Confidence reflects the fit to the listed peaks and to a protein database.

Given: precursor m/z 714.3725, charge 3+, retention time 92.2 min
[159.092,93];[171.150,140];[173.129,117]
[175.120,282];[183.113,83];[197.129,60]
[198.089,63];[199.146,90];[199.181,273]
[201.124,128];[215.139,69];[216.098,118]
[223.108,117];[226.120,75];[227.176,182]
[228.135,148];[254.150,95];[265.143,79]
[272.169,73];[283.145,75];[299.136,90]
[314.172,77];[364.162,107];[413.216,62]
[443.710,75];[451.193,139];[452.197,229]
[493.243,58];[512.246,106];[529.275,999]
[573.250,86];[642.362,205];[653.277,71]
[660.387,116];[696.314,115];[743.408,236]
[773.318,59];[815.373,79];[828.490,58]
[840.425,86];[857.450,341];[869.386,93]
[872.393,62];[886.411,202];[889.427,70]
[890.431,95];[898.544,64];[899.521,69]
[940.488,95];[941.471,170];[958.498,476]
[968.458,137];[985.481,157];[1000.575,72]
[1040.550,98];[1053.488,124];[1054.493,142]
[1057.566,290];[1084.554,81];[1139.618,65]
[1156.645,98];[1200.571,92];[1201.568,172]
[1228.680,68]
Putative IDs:
- INNAC[Carbamidomethyl]LEAVVVTNTIPQER 0.99
Mods: carbamidomethylation on C5; Chemical formula: C90H153N27O31S; Cleavages seen: 13 of 18; Order not shown by the fragments: I1-N2, N3-A4, L6-E7, P16-E18
Peak labels: int VV-CO = 171.150, int VT-CO = 173.129, y1 = 175.120, int VT-H2O = 183.113, int TI-H2O = 197.129, int TN-H2O = 198.089, int VV = 199.146, int VT = 201.124, int TI = 215.139, int TN = 216.098, int PQ = 226.120, b2 = 228.135, y4++ = 265.143, int LEA = 314.172, b4 = 413.216, y4-NH3 = 512.246, y4 = 529.275, b5 = 573.250, y5 = 642.362, y6 = 743.408, b7 = 815.373, y7-NH3 = 840.425, y7 = 857.450, b8-NH3 = 869.386, b8 = 886.411, y8-H2O = 940.488, y8-NH3 = 941.471, y8 = 958.498, b9-NH3 = 968.458, b9 = 985.481, y9-NH3 = 1040.550, y9 = 1057.566, b10 = 1084.554, y10-NH3 = 1139.618, y10 = 1156.645

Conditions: Source species: Bombyx mori. Recorded for this sample: material: whole animal; time: pupa, day 3 post-pupation; stage: pupa. Digestion protease: trypsin. Instrument: Orbitrap Exploris 480, HCD.